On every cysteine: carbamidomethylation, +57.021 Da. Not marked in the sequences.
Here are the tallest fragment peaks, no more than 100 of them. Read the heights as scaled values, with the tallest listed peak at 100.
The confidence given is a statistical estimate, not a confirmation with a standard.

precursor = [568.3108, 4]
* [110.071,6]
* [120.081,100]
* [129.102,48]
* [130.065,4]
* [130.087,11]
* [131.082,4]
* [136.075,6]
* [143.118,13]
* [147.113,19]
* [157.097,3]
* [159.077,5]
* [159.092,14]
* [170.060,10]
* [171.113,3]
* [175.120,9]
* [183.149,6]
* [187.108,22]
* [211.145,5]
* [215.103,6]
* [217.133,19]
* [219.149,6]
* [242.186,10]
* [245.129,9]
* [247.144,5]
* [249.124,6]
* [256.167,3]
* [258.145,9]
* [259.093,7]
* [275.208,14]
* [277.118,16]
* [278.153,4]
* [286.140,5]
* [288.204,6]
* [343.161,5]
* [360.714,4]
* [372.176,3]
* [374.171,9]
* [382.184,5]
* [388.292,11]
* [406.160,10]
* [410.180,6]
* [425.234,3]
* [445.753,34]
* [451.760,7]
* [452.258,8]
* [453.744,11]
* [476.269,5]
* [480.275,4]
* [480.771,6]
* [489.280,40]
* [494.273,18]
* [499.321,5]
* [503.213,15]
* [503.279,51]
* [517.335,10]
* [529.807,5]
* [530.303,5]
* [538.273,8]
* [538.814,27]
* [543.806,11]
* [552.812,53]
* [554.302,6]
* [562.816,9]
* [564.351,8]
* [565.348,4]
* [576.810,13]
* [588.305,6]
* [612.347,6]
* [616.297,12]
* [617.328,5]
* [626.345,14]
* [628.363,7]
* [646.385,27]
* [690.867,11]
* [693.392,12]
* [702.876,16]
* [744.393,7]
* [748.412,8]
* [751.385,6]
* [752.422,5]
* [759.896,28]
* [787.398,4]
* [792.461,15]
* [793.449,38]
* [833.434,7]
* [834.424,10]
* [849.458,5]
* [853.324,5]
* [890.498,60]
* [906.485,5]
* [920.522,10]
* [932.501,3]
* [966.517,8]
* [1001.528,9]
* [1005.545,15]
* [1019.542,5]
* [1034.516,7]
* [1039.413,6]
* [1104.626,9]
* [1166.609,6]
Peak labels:
110.07 imm H
120.08 imm F
129.10 y1-H2O+
130.09 y1-NH3+
131.08 a2+
147.11 y1+
157.10 int. GV
159.08 b2+
183.15 int. PL-CO
211.15 int. PL
217.13 int. PF-CO
219.15 int. VF-CO
242.19 int. LK
245.13 int. PF
247.14 int. VF
249.12 int. FE-CO
256.17 int. GVV
258.15 int. TGV
259.09 int. EE
275.21 y2+
277.12 int. FE
372.18 int. EEL
374.17 int. FEP
382.18 a4+
388.29 y3+
406.16 int. FEE
410.18 b4+
425.23 b8++
445.75 y7++
453.74 b9++
494.27 b10-H2O++
499.32 y4-H2O+
503.21 int. EPFE
503.28 b10++
517.34 y4+
538.27 b5+
543.81 b11-H2O++
552.81 b11++
616.30 int. PFEEL
626.35 b12++
628.36 y5-H2O+
690.87 b13++
702.88 y12-NH3++
744.39 int. PFEELK
748.41 b7+
793.45 y6+
849.46 b8+
890.50 y7+
906.49 b9+
1001.53 y8-H2O+
1005.55 b10+
1019.54 y8+
1104.63 b11+
1166.61 y9+
Suggested sequence: GTNHKPLTGVVFEPFEELKK
Conf.: 0.99
Modified residues: none | Molecular formula: C105H164N26O30 | Mass error: +1.5 ppm | Explained intensity: 65% | Protein's organism: Solanum lycopersicum | Observed mass: 2269.214 Da

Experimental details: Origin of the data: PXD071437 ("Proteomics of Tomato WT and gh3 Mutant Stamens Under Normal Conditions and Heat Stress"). Species of origin: Solanum lycopersicum. Sample conditions: strain: Micro-Tom; material: stamens from 10 mm floral buds. The peptides result from digestion with trypsin. Mass spectrometer: Q Exactive.